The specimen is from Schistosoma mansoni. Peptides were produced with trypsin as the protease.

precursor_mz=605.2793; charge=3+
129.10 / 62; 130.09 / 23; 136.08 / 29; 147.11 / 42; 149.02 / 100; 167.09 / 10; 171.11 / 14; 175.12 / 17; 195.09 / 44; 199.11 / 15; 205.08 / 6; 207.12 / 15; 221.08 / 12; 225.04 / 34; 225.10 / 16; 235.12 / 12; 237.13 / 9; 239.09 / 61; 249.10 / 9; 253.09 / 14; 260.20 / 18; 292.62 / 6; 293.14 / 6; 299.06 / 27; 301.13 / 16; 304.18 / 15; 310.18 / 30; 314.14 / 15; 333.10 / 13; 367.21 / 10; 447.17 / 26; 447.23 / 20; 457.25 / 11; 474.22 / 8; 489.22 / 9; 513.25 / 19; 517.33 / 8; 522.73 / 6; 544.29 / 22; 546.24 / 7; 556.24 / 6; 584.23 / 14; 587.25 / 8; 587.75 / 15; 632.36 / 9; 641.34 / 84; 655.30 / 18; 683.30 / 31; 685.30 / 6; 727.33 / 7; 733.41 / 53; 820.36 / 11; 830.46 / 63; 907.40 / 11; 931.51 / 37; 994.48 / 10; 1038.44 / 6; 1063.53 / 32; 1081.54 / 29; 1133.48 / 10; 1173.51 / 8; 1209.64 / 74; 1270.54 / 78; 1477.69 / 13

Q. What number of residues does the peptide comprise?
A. Length: 15 residues.

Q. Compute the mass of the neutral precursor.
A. The value is 1812.816 Da, the product of (m/z − 1.00728) and 3.

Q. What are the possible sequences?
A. HGHDHVHSHEPPHYK, 99%

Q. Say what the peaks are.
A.
129.10: y1-H2O
130.09: y1-NH3
136.08: immonium Y
147.11: y1
167.09: a2
195.09: b2
292.62: b5^2+
310.18: y2
314.14: b3-H2O
447.17: b4
447.23: y3
489.22: internal-HDHV
522.73: b9^2+
544.29: y4
556.24: a5
584.23: b5
587.25: b10^2+
641.34: y5
655.30: a6
683.30: b6
820.36: b7
994.48: y8
1270.54: b11